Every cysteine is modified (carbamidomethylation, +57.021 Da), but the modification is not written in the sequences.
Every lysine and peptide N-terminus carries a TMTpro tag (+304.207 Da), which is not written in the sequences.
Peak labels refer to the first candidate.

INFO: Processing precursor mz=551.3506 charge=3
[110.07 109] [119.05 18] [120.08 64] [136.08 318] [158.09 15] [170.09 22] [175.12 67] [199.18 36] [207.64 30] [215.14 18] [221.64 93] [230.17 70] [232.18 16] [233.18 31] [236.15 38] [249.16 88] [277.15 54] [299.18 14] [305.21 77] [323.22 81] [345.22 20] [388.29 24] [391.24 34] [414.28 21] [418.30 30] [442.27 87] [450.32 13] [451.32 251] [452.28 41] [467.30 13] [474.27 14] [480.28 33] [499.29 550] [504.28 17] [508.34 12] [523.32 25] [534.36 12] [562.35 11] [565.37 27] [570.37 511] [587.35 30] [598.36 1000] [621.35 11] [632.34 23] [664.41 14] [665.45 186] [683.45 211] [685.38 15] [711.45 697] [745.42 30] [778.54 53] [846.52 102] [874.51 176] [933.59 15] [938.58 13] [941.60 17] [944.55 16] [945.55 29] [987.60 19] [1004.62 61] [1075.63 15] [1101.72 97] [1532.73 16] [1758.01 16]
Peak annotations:
imm H: 110.07
imm Y: 136.08
int IT: 215.14
b1^2: 221.64
int IY-CO: 249.16
int IY: 277.15
intact tag: 305.21
a1: 414.28
b1: 442.27
y1: 451.32
b2: 499.29
y2-H2O: 534.36
a3: 570.37
b3: 598.36
y3: 665.45
a4: 683.45
b4: 711.45
y4: 778.54
a5: 846.52
b5: 874.51
y5: 941.60
b6: 987.60
Candidate sequences: {"HGVIYLITK": "99%"}
Mods: only the fixed ones | Mass error: -1.1 ppm | Cleavages seen: 7 of 8 | Protein match: Clathrin heavy chain 2 (LOC103053554, A0A9F2R8R9) | Position in protein: 239-247 | Protein's organism: Python bivittatus | Neutral mass: 1651.030 Da

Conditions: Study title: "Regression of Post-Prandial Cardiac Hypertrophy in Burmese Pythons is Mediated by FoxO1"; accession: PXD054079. Origin (species): Python bivittatus. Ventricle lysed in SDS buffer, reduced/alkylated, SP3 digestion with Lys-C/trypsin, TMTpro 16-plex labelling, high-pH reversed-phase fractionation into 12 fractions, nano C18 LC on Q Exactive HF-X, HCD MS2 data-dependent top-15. Sample details: material: heart ventricle tissue; mixed: pooled feeding timepoints (TMT multiplex). Protein digestion was performed with trypsin. Instrument | Q Exactive HF-X. Charge deconvolution was applied to those fragments whose charge was readable.